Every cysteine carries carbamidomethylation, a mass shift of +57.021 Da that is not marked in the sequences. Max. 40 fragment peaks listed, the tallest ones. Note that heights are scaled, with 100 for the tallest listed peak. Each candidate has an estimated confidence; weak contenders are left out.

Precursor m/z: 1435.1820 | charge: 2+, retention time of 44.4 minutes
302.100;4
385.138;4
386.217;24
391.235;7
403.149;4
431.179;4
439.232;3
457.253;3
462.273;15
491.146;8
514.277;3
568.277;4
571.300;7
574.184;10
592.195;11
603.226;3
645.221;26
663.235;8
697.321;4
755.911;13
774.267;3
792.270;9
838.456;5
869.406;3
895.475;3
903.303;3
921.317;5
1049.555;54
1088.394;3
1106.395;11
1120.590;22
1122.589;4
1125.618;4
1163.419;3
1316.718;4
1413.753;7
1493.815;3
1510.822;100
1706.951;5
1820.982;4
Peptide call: [+42.0106]-M[+15.9949]DGETAEEQGGPVPPPVAPGGPGLGGAPGGR, 99%
PTMs: acetylation on the N-terminus and oxidation on M1; Precursor error: +5.1 ppm; Bonds covered: 19 of 30; Source protein: MAP kinase-activated protein kinase 3 (MAPKAPK3, Q16644); Taxon: Homo sapiens; Precursor neutral mass: 2868.349 Da
Fragment assignments:
386.217: y_4
457.253: y_5 +A
514.277: y_6 +G
571.300: y_7 +G
838.456: y_10 +PGL
895.475: y_11 +G
1049.555: y_13 +PG
1120.590: y_14 +A
1316.718: y_16 +PV
1413.753: y_17 +P
1510.822: y_18 +P
755.911: y_18++
1706.951: y_20 +PV
1820.982: y_22 +GG
491.146: b_4
592.195: b_5 +T
663.235: b_6 +A
792.270: b_7 +E
921.317: b_8 +E
1106.395: b_10 +QG
1163.419: b_11 +G
1493.815: y_18-NH3
574.184: b_5-H2O
645.221: b_6-H2O
774.267: b_7-H2O
903.303: b_8-H2O
1088.394: b_10-H2O
302.100: int. DGE
391.235: int. PVPP
403.149: int. DGET
431.179: int. ETAE
462.273: int. PPPVA

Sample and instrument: Species: Homo sapiens. Protease: trypsin. Fragmentation = HCD.